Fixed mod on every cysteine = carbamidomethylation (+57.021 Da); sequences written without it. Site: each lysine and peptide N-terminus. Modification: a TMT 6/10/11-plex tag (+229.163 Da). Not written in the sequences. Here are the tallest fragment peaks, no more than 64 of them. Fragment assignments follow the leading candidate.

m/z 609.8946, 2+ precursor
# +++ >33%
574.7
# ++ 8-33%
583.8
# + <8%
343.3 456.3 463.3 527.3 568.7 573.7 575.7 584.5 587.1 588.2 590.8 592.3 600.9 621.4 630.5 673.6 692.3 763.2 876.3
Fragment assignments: 763.2 y6
Leading candidate: LLAGASTK (good)
Modified residues: only the fixed ones
Formula: C49[13C]8H101N11[15N]2O15
Calculated mass: 1217.7749 Da
Precursor mass error: -0.2 ppm
Matched intensity: 1%
Cleavages seen: 1 of 7
Source protein: E3 ubiquitin-protein ligase SH3RF3 (Sh3rf3, Q8C120)
Precursor neutral mass: 1217.775 Da
Residues whose order the peaks leave open: L1-L2, A3-K8

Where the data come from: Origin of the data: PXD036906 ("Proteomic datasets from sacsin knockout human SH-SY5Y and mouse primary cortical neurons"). In terms of species, the sample is from Mus musculus. Digestion: trypsin. Tandem mass spectra were obtained by CID. MS2 resolution: low (0.5 m/z tolerance).